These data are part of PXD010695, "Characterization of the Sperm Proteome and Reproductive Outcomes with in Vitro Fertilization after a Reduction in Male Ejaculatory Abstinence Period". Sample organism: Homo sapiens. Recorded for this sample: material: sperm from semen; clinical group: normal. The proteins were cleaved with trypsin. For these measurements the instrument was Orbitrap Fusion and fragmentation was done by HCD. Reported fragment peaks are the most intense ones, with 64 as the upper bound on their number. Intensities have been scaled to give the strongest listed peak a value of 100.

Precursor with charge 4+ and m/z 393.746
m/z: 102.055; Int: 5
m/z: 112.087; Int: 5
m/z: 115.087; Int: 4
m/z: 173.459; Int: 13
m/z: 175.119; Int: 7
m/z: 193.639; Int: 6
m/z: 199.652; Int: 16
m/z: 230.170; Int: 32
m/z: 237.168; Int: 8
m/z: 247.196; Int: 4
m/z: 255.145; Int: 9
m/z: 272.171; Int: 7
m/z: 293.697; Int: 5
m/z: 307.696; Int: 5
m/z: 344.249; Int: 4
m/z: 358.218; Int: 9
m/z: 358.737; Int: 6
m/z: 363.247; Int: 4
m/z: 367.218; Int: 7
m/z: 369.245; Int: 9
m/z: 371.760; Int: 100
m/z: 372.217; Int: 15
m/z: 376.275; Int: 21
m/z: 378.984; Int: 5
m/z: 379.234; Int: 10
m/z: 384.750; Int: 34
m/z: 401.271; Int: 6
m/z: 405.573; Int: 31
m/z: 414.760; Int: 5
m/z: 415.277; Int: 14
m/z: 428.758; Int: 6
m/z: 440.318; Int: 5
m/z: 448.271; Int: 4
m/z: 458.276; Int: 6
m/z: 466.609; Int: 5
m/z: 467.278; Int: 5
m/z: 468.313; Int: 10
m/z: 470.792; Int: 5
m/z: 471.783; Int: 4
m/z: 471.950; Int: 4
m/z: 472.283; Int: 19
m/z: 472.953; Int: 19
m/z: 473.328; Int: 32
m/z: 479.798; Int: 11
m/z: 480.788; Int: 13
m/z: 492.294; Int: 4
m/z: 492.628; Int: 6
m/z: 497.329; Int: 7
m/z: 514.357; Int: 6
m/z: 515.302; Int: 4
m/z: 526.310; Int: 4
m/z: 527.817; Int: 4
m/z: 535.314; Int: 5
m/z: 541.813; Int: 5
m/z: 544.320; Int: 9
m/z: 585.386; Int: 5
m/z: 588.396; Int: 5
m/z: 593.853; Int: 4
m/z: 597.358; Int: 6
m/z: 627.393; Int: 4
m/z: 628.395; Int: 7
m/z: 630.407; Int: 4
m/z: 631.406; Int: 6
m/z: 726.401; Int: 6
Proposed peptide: (tmt)-RVEELSRPK(tmt)
Match confidence: 99%
Other possibilities: none
Elemental formula: C63[13C]8H124N18[15N]2O19 | Calculated mass: 1570.9561 Da | Explained intensity: 34% | Cleavages seen: 7 of 8 | Species: Homo sapiens | Order not fixed by the main ion series: S6-R7
Assigned peaks:
- 102.055: E immonium
- 112.087: R-NH3 immonium
- 193.639: b1++
- 230.170: intact tag
- 237.168: y2++
- 307.696: b3++
- 358.737: y4++
- 367.218: b7+++
- 372.217: b4++
- 376.275: y1+
- 415.277: y5++
- 428.758: b5++
- 468.313: b2-NH3+
- 470.792: y6-H2O++
- 473.328: y2+
- 479.798: y6++
- 535.314: y7-H2O++
- 541.813: b7-NH3++
- 544.320: y7++
- 593.853: y8++
- 597.358: b3-NH3+
- 726.401: b4-NH3+